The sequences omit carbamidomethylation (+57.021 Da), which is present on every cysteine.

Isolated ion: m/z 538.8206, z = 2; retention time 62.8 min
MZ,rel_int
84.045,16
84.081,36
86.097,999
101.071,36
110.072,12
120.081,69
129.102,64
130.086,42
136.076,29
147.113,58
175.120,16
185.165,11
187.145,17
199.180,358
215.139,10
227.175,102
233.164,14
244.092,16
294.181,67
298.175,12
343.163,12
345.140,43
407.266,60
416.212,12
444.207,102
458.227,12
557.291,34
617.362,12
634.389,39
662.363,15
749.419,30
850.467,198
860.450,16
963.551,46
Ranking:
- ILTDQVIFK (99%)
Chemical formula: C51H85N11O14
Share of listed intensity explained: 94%
Backbone bonds with an ion: 7 of 8
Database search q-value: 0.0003
Measured neutral mass: 1075.627 Da
Residues whose order the peaks leave open: Q5-V6
Marked peaks: imm(Q-NH3) at 84.05; imm(K-NH3) at 84.08; imm(L/I) at 86.10; imm(Q) at 101.07; imm(F) at 120.08; y1-H2O at 129.10; y1-NH3 at 130.09; y1 at 147.11; int LT-CO at 187.15; a2 at 199.18; int LT at 215.14; b2 at 227.18; int DQ at 244.09; y2 at 294.18; int DQV at 343.16; int TDQ at 345.14; y3 at 407.27; int TDQV at 444.21; int LTDQ at 458.23; y5-NH3 at 617.36; y5 at 634.39; y6 at 749.42; y7 at 850.47; y8 at 963.55

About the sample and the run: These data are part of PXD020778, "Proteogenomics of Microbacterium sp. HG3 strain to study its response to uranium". Sampled organism(s): Microbacterium sp. Sample conditions: strain: HG3. Cleavage enzyme: trypsin. Spectra were acquired on Q Exactive HF.